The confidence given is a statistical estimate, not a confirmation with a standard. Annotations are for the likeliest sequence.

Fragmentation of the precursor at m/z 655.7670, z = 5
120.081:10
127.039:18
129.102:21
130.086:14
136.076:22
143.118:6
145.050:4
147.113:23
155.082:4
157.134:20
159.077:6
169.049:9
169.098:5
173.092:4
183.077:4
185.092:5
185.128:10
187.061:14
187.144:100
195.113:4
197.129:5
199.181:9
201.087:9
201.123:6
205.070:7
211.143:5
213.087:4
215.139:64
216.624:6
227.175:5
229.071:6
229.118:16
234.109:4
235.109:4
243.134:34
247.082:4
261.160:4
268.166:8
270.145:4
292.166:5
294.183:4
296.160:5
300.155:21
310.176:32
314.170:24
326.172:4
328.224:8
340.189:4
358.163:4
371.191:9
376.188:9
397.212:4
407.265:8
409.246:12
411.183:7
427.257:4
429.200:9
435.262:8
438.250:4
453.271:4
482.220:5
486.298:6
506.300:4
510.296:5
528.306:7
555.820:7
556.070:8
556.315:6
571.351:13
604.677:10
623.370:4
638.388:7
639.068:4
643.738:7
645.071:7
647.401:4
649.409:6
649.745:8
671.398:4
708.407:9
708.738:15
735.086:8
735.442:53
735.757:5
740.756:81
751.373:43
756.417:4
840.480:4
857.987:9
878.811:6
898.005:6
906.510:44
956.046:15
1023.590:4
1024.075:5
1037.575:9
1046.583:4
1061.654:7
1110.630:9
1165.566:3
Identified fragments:
147.113  y1
310.176  y2
409.246  y3
671.398  y11++
735.442  y12++
708.407  y18+++
1110.630  y19++
740.756  y19+++
840.480  y22+++
878.811  y23+++
215.139  b2
328.224  b3
528.306  b5
756.417  b7
129.102  y1-H2O
130.086  y1-NH3
292.166  y2-H2O
197.129  b2-H2O
510.296  b5-H2O
623.370  b6-H2O
187.144  a2
157.134  internal-AI-CO
173.092  internal-EA-CO
183.077  internal-EA-H2O
185.092  internal-PS
185.128  internal-AI
195.113  internal-PP
199.181  internal-LL-CO
201.087  internal-EA
201.123  internal-ID-CO
211.143  internal-PL
213.087  internal-DP
227.175  internal-LL
229.118  internal-ID
243.134  internal-LE
296.160  internal-LEA-H2O
300.155  internal-AID
314.170  internal-LEA
326.172  internal-IDP
371.191  internal-AIDA
397.212  internal-AIDP
427.257  internal-LLEA
429.200  internal-EAID
438.250  internal-PPSR
136.076  imm. Y
708.738  y18+++ iso1
Best hit: TLLEAIDAIDPPSRPTDKPLRLPLQDVYK (prob. 90%)
Mods: none
Explained intensity: 62%
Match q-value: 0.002
Observed mass: 3273.799 Da

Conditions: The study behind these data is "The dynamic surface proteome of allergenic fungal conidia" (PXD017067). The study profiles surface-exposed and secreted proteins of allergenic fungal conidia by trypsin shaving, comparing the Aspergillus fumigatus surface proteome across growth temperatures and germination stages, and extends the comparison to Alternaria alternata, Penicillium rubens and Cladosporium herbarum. The sample: organism: Alternaria alternata; material: resting conidia. The enzyme used for digestion was trypsin. Mass spectrometer used: Q Exactive.